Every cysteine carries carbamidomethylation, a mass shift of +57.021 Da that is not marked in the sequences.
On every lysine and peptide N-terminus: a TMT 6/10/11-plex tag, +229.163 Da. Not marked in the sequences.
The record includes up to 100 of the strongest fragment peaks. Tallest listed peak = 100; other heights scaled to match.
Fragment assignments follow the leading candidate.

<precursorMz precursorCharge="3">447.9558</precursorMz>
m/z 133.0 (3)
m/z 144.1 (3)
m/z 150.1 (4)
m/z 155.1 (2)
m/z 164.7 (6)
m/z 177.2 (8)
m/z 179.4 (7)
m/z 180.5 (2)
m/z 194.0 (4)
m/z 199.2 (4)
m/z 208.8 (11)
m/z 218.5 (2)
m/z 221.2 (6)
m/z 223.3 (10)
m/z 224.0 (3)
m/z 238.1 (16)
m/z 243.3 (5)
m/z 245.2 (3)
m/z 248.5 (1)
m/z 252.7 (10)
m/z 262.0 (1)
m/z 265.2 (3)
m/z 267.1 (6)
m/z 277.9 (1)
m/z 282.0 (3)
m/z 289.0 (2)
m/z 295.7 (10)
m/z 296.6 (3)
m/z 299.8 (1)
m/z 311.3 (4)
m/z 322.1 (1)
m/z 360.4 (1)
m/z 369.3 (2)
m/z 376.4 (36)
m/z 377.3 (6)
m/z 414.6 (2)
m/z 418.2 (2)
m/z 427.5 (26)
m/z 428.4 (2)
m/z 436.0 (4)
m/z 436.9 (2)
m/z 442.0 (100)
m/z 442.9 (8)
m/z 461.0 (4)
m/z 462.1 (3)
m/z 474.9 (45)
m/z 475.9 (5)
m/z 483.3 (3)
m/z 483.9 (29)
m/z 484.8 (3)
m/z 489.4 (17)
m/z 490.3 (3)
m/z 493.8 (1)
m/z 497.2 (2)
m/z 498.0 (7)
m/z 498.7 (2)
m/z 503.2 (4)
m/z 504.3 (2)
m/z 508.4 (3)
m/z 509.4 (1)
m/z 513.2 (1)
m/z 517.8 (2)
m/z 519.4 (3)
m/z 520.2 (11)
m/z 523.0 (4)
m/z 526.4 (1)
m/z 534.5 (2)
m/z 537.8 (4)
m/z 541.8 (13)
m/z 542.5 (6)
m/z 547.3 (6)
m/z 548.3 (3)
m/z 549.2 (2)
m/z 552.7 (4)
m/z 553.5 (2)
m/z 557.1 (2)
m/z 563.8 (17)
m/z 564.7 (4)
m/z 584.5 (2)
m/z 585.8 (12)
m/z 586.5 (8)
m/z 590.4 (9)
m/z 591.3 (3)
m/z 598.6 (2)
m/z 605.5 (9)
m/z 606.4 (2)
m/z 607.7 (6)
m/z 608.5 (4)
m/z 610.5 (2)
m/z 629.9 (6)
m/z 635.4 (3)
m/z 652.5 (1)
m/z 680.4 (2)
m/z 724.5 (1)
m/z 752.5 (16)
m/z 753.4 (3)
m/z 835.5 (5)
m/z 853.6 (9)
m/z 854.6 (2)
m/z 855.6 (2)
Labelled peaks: 376.4: y1, 489.4: y2, 590.4: y3, 295.7: y3++, 369.3: y4++, 605.5: b3, 752.5: b4, 853.6: b5, 427.5: b5++, 483.9: b6++, 835.5: b5-H2O, 474.9: b6-H2O++, 442.0: precursor-H2O+++, 377.3: y1 M+1, 490.3: y2 M+1, 591.3: y3 M+1, 606.4: b3 M+1, 753.4: b4 M+1, 854.6: b5 M+1
Shortlist:
* VYLFTIK	likely

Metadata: Sample source (organism): Homo sapiens. Proximity-labeling proteomics compared the interaction partners of the closely related G protein subunits Gαi1 and Gαi2 to explain why Gαi1 engages targets such as PDZ-RhoGEF more strongly. Labeled proteins were digested on bead, multiplexed with TMT 11-plex and fractionated, so each run mixes all conditions. Enzyme used for proteolysis: trypsin. Which instrument and fragmentation? Orbitrap Fusion and CID. Fragments were measured at unit resolution, so match them within 0.5 m/z.